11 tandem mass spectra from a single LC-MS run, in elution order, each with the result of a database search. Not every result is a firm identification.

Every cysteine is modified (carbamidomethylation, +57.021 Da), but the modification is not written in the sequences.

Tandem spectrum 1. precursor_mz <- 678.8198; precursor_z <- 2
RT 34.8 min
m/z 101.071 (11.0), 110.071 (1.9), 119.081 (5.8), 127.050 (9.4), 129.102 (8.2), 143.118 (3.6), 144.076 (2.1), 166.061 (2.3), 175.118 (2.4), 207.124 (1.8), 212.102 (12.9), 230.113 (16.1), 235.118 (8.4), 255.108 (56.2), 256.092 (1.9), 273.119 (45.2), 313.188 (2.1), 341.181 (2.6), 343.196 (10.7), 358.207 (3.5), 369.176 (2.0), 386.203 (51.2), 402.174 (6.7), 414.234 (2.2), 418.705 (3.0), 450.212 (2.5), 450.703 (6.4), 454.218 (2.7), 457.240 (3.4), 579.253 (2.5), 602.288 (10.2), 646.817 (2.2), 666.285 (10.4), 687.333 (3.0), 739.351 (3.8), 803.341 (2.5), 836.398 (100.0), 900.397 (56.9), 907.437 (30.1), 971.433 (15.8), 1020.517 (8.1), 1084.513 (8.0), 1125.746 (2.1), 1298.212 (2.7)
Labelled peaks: 175.118 (y1); 450.212 (y3); 579.253 (y4); 666.285 (y5); 803.341 (y6); 402.174 (y6++); 900.397 (y7); 450.703 (y7++); 971.433 (y8); 1084.513 (y9); 273.119 (b2); 386.203 (b3); 457.240 (b4); 454.218 (b8++); 602.288 (y5-CH4SO); 739.351 (y6-CH4SO); 836.398 (y7-CH4SO); 418.705 (y7-CH4SO++); 907.437 (y8-CH4SO); 1020.517 (y9-CH4SO); 255.108 (b2-H2O); 256.092 (b2-NH3); 369.176 (b3-NH3); 358.207 (a3); 646.817 (p-CH4SO++); 207.124 (int. PH-CO); 235.118 (int. PH); 313.188 (int. QLA); 101.071 (imm. Q); 110.071 (imm. H)
Interpretation: [Carbamyl]-TQLAPHSEQM[Oxidation]R
Reliability: strong, 90%
Modifications: carbamylation on the N-terminus and oxidation on M10 | Error: -0.1 ppm | Measured neutral mass: 1355.625 Da | Order taken from the database: T1-Q2, Q9-M10

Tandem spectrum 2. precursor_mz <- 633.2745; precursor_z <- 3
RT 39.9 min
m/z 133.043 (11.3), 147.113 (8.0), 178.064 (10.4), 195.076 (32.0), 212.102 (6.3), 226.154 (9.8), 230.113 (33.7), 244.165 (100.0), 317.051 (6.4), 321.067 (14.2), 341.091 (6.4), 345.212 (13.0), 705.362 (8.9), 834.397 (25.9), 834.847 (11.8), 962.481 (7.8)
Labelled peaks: 147.113 (y1); 244.165 (y2); 345.212 (y3); 705.362 (y6); 834.397 (y7); 962.481 (y8); 834.847 (y14++); 230.113 (b2); 226.154 (y2-H2O); 212.102 (b2-H2O); 321.067 (int. CC); 133.043 (imm. C(cam))
Interpretation: TQCCAEADKESCLTPK
Reliability: strong, 90%
Modifications: only the fixed ones | Error: +0.0 ppm | Measured neutral mass: 1896.802 Da | Order taken from the database: T1-Q2, C3-D8, S11-L13

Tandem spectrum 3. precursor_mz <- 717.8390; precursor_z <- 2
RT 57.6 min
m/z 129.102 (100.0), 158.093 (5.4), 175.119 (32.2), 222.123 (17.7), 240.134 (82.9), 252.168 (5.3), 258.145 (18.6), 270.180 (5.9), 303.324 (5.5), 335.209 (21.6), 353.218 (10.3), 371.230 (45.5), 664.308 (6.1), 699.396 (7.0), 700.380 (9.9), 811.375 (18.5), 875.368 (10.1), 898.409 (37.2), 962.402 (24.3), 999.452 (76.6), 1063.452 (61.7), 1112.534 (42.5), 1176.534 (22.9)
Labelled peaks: 175.119 (y1); 875.368 (y6); 962.402 (y7); 1063.452 (y8); 1176.534 (y9); 258.145 (b2); 371.230 (b3); 158.093 (y1-NH3); 664.308 (y5-CH4SO); 811.375 (y6-CH4SO); 898.409 (y7-CH4SO); 999.452 (y8-CH4SO); 1112.534 (y9-CH4SO); 240.134 (b2-H2O); 353.218 (b3-H2O)
Interpretation: EKITSFM[Oxidation]ENYR isolated at M+1
Reliability: very strong, 99%
Modifications: oxidation on M7 | Measured neutral mass: 1433.663 Da (M+1 peak) | Order taken from the database: E1-K2, F6-Y10

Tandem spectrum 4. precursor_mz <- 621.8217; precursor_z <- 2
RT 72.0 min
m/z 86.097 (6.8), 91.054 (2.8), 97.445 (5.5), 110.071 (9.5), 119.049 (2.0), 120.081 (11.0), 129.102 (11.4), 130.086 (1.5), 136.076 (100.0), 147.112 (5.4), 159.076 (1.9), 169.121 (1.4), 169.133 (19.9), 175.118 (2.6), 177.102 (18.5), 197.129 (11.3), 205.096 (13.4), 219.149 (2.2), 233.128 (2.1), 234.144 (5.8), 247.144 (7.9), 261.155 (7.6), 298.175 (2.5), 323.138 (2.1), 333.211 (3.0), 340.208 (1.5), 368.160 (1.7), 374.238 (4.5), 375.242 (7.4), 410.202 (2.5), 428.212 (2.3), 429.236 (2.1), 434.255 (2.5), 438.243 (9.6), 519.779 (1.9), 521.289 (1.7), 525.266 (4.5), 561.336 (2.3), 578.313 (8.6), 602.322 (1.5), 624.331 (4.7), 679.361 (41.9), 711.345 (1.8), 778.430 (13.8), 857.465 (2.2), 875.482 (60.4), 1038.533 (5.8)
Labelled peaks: 147.112 (y1); 234.144 (y2); 333.211 (y3); 434.255 (y4); 521.289 (y5); 578.313 (y6); 679.361 (y7); 778.430 (y8); 875.482 (y9); 438.243 (y9++); 1038.533 (y10); 519.779 (y10++); 205.096 (b2); 368.160 (b3); 129.102 (y1-H2O); 130.086 (y1-NH3); 857.465 (y9-H2O); 429.236 (y9-H2O++); 177.102 (a2); 159.076 (int. TG); 169.133 (int. PV-CO); 197.129 (int. PV); 298.175 (int. PVT); 120.081 (imm. F); 136.076 (imm. Y)
Interpretation: GFYPVTGSTVSK
Reliability: very strong, 99%
Modifications: none | Error: -0.3 ppm | Measured neutral mass: 1241.629 Da | Order taken from the database: G1-F2

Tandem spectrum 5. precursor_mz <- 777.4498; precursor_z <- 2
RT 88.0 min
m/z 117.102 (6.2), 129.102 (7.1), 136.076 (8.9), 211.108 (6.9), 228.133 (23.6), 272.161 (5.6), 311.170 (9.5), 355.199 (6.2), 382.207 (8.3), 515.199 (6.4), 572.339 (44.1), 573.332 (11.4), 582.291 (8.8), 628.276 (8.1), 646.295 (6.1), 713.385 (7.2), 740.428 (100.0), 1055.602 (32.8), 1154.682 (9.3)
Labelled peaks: 572.339 (y5); 740.428 (y7); 1055.602 (y10); 1154.682 (y11); 228.133 (b2); 129.102 (y1-H2O); 211.108 (b2-NH3); 311.170 (b3-H2O); 382.207 (b4-H2O); 272.161 (int. TAV)
Interpretation: VQTAVTTIPAPTNLK
Reliability: strong, 90%
Modifications: none | Error: +1.7 ppm | Measured neutral mass: 1552.885 Da | Order taken from the database: V1-Q2, T3-A4, T6-I8, P9-A10, P11-K15

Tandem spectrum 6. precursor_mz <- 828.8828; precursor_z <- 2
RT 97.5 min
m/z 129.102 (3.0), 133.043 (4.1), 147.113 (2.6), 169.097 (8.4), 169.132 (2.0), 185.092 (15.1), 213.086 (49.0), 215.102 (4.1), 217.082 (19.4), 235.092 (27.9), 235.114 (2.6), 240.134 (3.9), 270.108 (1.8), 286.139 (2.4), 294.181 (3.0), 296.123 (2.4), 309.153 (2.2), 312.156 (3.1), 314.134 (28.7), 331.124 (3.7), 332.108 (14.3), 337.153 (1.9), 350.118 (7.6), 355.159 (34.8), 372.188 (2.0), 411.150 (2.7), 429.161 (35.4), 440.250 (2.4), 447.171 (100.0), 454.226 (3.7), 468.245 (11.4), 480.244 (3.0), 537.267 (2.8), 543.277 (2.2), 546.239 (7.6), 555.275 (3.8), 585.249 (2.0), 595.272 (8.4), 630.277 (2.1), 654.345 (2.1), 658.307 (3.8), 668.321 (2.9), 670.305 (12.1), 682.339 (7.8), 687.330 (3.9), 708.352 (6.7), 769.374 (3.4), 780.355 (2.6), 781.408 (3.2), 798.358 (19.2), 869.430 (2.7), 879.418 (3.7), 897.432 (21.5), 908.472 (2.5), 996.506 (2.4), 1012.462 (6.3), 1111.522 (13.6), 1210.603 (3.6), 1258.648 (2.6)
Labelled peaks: 235.092 (y2); 350.118 (y3); 447.171 (y4); 546.239 (y5); 215.102 (b2); 668.321 (b7); 781.408 (b8); 1111.522 (b11); 1210.603 (b12); 217.082 (y2-H2O); 332.108 (y3-H2O); 429.161 (y4-H2O); 169.097 (int. PA); 185.092 (int. PD-CO); 213.086 (int. PD); 240.134 (int. PAA); 296.123 (int. PDT-H2O); 312.156 (int. DVP); 314.134 (int. PDT); 331.124 (int. SDQ); 355.159 (int. PAAD); 468.245 (int. PAADL); 555.275 (int. PAADLS)
Interpretation: VDVPAADLSDQVPDTD
Reliability: strong, 90%
Modifications: none | Error: -1.0 ppm | Measured neutral mass: 1655.751 Da | Order taken from the database: V1-D2, V3-D7, S9-Q11, T15-D16

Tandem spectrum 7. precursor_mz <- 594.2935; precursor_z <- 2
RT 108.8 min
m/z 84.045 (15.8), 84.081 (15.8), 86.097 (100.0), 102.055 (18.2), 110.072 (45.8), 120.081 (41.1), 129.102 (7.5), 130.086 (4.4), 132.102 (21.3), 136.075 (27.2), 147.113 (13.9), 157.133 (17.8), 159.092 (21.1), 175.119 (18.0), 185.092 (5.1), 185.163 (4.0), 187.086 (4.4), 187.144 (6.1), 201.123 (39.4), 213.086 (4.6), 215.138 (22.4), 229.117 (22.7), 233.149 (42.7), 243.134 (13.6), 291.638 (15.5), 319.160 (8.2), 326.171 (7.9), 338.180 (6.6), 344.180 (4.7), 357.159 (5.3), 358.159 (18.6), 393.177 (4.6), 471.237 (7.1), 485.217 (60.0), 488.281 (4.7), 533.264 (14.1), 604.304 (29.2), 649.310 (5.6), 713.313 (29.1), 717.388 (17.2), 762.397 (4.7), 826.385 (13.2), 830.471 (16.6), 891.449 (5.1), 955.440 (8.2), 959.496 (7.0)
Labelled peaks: 132.102 (y1); 233.149 (y2); 338.180 (b3); 485.217 (b4); 291.638 (b5++); 713.313 (b6); 357.159 (b6++); 826.385 (b7); 955.440 (b8); 215.138 (y2-H2O); 344.180 (y3-H2O); 649.310 (b6-CH4SO); 762.397 (b7-CH4SO); 201.123 (int. SL); 243.134 (int. LE); 84.045 (imm. E-H2O); 86.097 (imm. L/I); 102.055 (imm. E); 110.072 (imm. H)
Interpretation: HSLM[Oxidation]PMLETL
Reliability: very strong, 98%
Modifications: oxidation on M4 | Error: -0.1 ppm | Measured neutral mass: 1186.572 Da | Order taken from the database: H1-L3

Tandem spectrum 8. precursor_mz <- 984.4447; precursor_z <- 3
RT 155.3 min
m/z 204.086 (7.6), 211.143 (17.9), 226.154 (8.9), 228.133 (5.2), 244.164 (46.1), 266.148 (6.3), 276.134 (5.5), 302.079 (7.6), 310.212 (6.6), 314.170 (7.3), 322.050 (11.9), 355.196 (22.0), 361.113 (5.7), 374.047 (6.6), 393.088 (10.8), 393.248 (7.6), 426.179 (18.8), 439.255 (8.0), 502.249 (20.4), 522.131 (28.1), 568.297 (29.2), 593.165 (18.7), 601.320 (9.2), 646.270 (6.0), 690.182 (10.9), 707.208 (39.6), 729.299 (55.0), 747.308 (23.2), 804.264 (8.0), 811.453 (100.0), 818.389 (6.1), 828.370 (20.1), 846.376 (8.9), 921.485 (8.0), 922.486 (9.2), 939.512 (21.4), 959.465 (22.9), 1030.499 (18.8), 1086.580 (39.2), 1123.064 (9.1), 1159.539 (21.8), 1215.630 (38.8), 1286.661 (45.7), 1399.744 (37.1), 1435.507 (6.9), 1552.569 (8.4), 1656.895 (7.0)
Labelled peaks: no ion series assigned
Interpretation: no peptide assigned
Measured neutral mass: 2950.312 Da

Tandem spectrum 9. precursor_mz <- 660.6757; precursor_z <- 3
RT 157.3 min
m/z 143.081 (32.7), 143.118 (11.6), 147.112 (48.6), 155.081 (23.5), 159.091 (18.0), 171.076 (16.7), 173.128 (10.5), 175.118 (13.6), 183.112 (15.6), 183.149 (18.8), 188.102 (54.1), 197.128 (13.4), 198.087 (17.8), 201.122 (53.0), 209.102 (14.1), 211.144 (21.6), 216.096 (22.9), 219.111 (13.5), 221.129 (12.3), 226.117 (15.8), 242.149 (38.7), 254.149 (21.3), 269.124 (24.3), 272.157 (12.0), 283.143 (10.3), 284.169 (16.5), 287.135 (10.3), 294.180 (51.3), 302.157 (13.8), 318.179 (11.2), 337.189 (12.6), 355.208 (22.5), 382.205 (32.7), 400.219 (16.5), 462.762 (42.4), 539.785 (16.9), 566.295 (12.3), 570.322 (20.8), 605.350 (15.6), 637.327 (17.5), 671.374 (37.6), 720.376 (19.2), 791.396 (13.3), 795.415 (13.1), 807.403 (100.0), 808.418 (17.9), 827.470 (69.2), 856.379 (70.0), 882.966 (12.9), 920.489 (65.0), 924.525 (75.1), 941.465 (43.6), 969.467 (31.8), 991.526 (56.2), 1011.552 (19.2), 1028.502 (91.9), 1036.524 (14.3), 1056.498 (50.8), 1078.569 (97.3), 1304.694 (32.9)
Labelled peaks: 147.112 (y1); 294.180 (y2); 570.322 (y4); 671.374 (y5); 827.470 (y7); 924.525 (y8); 462.762 (y8++); 1011.552 (y9); 882.966 (y16++); 216.096 (b2); 856.379 (b8); 969.467 (b9); 1056.498 (b10); 198.087 (b2-H2O); 188.102 (a2); 941.465 (a9); 1028.502 (a10); 254.149 (int. PGV); 272.157 (int. ITG)
Interpretation: NTFAEITGLSPGVTYLFK with a sodium ion in place of a proton (+21.982 Da) (unlocalised)
Reliability: strong, 90%
Measured neutral mass: 1979.005 Da

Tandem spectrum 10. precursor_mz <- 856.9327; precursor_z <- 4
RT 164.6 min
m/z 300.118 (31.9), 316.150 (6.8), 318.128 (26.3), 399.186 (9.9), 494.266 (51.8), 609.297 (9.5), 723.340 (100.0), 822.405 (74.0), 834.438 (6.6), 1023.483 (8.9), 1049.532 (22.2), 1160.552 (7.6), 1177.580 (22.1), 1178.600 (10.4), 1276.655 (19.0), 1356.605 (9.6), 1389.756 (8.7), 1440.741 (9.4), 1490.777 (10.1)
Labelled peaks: 494.266 (y4); 609.297 (y5); 723.340 (y6); 822.405 (y7); 1049.532 (y9); 1177.580 (y10); 1276.655 (y11); 1389.756 (y12); 1490.777 (y13); 318.128 (b3); 1160.552 (y10-NH3); 300.118 (b3-H2O); 399.186 (b4-H2O); 316.150 (int. ESV)
Interpretation: TESVEYVDDNKLAGYLHTLVQNLVNN[Deamidated]GYVR
Reliability: strong, 90%
Modifications: deamidation on N26 | Error: +2.1 ppm | Measured neutral mass: 3423.702 Da | Order taken from the database: T1-S3, V4-H17, N22-L23, G27-R30

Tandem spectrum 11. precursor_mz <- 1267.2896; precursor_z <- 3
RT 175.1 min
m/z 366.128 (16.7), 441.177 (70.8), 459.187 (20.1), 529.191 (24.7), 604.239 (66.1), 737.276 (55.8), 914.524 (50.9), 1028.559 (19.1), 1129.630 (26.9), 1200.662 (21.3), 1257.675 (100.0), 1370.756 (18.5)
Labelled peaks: 914.524 (y8); 1028.559 (y9); 1129.630 (y10); 1200.662 (y11); 1257.675 (y12); 1370.756 (y13); 459.187 (b4-NH3); 737.276 (b6-NH3); 366.128 (int. SYD); 529.191 (int. YSYD)
Interpretation: QPYSYDFPEDVASALDTSLTN[Deamidated]LLGATNPTQNLLTK isolated at M+1
Reliability: weak, 45%
Other candidates: Q[Deamidated]PYSYDFPEDVASALDTSLTNLLGATNPTQNLLTK isolated at M+1 - very weak, 10%; none of these - weak, 45%
Measured neutral mass: 3798.847 Da (M+1 peak)

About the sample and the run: Enzymatic digestion was performed using trypsin. Tandem mass spectra were obtained on Q Exactive Plus.